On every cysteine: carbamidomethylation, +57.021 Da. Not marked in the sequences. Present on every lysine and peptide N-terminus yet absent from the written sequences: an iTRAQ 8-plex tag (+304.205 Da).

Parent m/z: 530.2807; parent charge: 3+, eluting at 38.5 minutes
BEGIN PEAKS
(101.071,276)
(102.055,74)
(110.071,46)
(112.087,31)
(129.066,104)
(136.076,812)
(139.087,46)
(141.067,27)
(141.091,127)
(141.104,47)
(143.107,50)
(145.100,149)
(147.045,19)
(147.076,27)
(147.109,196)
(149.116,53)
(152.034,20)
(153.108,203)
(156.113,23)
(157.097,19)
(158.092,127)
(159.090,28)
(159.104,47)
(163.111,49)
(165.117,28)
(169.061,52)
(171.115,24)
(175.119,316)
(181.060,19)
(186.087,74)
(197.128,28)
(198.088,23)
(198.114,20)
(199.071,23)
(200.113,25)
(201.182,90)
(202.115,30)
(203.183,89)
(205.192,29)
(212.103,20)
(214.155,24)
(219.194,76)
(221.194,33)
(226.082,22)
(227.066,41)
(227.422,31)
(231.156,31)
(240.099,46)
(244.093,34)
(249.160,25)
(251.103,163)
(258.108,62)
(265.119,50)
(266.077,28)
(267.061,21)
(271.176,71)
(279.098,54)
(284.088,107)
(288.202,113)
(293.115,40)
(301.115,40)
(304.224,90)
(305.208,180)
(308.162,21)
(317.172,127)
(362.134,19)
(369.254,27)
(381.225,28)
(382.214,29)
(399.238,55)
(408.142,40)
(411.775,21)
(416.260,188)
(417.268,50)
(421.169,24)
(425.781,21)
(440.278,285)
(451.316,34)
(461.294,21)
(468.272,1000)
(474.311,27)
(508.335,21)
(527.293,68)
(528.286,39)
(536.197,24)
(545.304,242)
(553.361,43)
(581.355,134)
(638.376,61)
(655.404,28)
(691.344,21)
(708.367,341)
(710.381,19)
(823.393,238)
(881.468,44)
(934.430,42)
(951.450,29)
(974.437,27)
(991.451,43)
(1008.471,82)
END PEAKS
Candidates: {"YLGQDYEQLR": 0.99}
Formula: C64[13C]7H109N18[15N]O22
Precursor error: +0.2 ppm
Bond coverage: 9 of 9
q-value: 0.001
Peak labels: [(101.071, "Imm-Q"), (102.055, "Imm-E"), (112.087, "Imm-R-NH3"), (136.076, "Imm-Y"), (158.092, "y1-NH3"), (175.119, "y1"), (186.087, "int(GQ)"), (240.099, "int(EQ-H2O)"), (244.093, "int(QD)"), (251.103, "int(DY-CO)"), (258.108, "int(EQ)"), (271.176, "y2-NH3"), (279.098, "int(DY)"), (288.202, "y2"), (301.115, "int(GQD)"), (399.238, "y3-NH3"), (408.142, "int(DYE)"), (416.260, "y3"), (421.169, "int(YEQ)"), (440.278, "a1"), (468.272, "b1"), (527.293, "y4-H2O"), (528.286, "y4-NH3"), (536.197, "int(QDYE)"), (545.304, "y4"), (553.361, "a2"), (581.355, "b2"), (638.376, "b3"), (691.344, "y5-NH3"), (708.367, "y5"), (823.393, "y6"), (881.468, "b5"), (934.430, "y7-NH3"), (951.450, "y7"), (991.451, "y8-NH3"), (1008.471, "y8")]

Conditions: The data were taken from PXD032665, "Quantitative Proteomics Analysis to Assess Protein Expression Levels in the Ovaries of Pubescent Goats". Taxonomy: Capra hircus. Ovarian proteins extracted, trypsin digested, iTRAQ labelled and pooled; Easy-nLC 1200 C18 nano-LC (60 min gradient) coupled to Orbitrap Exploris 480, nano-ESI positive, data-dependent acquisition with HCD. The sample: strain: Anhui white goat; material: ovary; itraq mix: prepubertal and pubertal ovaries. Digestion was done with trypsin.